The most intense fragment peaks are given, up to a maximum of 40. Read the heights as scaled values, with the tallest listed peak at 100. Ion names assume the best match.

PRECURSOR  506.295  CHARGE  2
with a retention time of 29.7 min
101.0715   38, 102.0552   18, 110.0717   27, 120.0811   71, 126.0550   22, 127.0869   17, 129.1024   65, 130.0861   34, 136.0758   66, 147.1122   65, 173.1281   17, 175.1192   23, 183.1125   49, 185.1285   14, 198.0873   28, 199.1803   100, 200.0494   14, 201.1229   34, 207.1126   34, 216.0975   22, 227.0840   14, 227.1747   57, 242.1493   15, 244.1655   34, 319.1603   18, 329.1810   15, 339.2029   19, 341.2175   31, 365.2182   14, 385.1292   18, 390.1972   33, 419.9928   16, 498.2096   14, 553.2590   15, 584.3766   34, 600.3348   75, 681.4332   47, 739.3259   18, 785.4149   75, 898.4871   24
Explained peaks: y1 (147.1122), y3 (319.1603), y4 (390.1972), y6 (600.3348), y8 (785.4149), b2 (227.1747), y1-H2O (129.1024), y1-NH3 (130.0861), a2 (199.1803), LAG internal (242.1493), PLAG internal (339.2029)
Call: ILANPLAGDK
Probability correct: 99%
Modifications: none
Molecular formula: C45H78N12O14
Intensity explained: 41%
Backbone bonds with an ion: 5 of 9
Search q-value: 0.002

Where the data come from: Proteins were digested with trypsin. Fragmentation was carried out by HCD, with Q Exactive HF as the instrument.